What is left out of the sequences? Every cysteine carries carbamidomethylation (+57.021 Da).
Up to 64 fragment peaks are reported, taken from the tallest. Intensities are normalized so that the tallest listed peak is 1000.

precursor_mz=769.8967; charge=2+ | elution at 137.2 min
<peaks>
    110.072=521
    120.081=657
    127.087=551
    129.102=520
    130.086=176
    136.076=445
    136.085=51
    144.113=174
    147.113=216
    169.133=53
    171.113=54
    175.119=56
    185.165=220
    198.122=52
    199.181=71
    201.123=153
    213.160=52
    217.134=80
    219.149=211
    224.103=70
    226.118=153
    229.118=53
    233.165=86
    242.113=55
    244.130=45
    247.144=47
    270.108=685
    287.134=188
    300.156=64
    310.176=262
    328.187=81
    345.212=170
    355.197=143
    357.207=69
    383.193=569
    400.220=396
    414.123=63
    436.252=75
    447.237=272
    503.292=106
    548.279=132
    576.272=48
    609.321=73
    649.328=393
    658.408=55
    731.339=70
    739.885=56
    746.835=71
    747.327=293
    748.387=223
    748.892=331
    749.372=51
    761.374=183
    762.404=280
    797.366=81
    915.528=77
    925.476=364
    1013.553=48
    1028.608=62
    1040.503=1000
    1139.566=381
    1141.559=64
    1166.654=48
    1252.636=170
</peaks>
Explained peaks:
147.113,y1
310.176,y2
447.237,y3
548.279,y4
649.328,y5
762.404,y6
925.476,y7
1040.503,y8
1139.566,y9
1252.636,y10
287.134,b2
400.220,b3
129.102,y1-H2O
130.086,y1-NH3
270.108,b2-NH3
383.193,b3-NH3
144.113,a1
761.374,p-NH3^2
185.165,internal-LV-CO
201.123,internal-DL-CO
213.160,internal-LV
229.118,internal-DL
328.187,internal-DLV
110.072,imm. H
136.076,imm. Y
Candidate sequences:
1. [Carbamyl]-KDLVDYITTHYK, 0.98
Formula: C70H107N17O22
Matched intensity: 63%
Backbone bonds with an ion: 10 of 11
From protein: Mitochondrial-processing peptidase subunit beta (PMPCB, O75439)
Organism: Homo sapiens
Neutral mass: 1537.779 Da

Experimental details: The sample derives from Homo sapiens. Sample conditions: strain: LoVo. Proteins were proteolysed with trypsin. The experiment used HCD for fragmentation.